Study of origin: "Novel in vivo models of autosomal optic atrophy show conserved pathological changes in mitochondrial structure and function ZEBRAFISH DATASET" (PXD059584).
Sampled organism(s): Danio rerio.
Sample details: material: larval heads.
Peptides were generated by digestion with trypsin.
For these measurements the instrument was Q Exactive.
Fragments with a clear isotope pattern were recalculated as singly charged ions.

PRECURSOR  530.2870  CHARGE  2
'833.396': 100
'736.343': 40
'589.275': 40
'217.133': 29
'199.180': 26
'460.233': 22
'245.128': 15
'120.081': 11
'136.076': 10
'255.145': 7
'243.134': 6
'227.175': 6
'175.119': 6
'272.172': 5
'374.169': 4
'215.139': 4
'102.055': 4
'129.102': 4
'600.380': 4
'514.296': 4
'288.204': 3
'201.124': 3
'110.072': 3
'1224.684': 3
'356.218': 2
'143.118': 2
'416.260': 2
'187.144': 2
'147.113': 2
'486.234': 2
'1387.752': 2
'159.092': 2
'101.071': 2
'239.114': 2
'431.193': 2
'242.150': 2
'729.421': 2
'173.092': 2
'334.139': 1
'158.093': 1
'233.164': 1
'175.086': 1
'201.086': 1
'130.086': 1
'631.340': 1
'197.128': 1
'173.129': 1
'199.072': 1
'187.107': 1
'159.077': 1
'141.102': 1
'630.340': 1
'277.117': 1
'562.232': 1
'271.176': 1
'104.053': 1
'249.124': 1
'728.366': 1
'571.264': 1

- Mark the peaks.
  175.119,y1+
272.172,y2+
460.233,y4+
589.275,y5+
736.343,y6+
833.396,y7+
227.175,b2+
158.093,y1-NH3+
255.145,y2-NH3+
571.264,y5-H2O+
199.180,a2+
217.133,PF-CO internal
245.128,PF internal
249.124,FE-CO internal
277.117,FE internal
334.139,FEG internal
374.169,PFE internal
431.193,PFEG internal
562.232,PFEGM internal
102.055,imm E
104.053,imm M
120.081,imm F

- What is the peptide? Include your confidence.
  LLPFEGMPR
Probability correct: 99%
Lower-ranked matches: none found

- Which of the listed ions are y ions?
  y1, y2, y4, y5, y6 and y7.

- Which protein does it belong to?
  Amine oxidase (aoc2, A0A8M1N4I9), residues 200 to 208.

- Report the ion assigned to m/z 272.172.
  At m/z 272.172 the ion is y2+, which denotes the last 2 residues (PR), charge 1+.

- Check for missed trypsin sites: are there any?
  Zero missed sites.